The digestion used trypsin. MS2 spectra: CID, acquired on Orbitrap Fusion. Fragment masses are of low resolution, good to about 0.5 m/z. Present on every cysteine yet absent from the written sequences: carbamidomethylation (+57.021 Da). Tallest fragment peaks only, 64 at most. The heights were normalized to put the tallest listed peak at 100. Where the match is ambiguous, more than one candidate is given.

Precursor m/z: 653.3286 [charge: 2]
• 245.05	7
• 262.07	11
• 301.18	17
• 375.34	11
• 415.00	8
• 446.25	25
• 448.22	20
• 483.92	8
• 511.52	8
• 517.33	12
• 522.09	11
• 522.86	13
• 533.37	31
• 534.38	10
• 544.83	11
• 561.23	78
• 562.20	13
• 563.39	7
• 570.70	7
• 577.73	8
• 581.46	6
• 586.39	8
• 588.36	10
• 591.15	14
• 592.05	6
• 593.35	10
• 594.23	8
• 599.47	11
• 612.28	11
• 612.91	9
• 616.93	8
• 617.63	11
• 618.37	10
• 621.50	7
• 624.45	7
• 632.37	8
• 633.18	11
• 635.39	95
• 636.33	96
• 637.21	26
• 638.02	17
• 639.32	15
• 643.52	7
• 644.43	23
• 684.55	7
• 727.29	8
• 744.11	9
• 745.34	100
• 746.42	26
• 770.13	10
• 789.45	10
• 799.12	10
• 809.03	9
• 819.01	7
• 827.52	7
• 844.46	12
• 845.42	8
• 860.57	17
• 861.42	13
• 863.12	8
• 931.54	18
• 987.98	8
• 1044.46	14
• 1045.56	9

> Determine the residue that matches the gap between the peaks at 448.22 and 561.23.
A difference of 113.01 is observed; it matches leucine or isoleucine (L/I), residue mass 113.08.

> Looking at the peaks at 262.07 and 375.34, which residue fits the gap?
Gap: 113.27 | Match: leucine or isoleucine (L/I) | Residue mass: 113.08

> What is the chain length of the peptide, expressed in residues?
Peptide length = 11 residues.

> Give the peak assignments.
{"262.07": "y2 +QD", "375.34": "y3 +I", "446.25": "y4 +A", "517.33": "y5 +A", "745.34": "y7 +PM", "448.22": "b3 +FWN", "561.23": "b4 +I", "789.45": "b6 +PM", "860.57": "b7 +A", "931.54": "b8 +A", "1044.46": "b9 +I", "245.05": "y2-17", "727.29": "y7-18", "533.37": "a4", "644.43": "prec-18^2", "562.20": "b4+i", "746.42": "y7+i", "1045.56": "b9+i"}

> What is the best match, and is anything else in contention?
FWNIPMAAIQD
Confidence: very high, 99%

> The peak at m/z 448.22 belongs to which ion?
m/z 448.22, ion b3, the first 3 residues (FWN), charge 1+.

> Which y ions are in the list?
y2, y3, y4, y5 and y7.

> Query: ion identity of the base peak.
The identity of the m/z 745.34 peak is y7: the last 7 residues (PMAAIQD), charge 1+.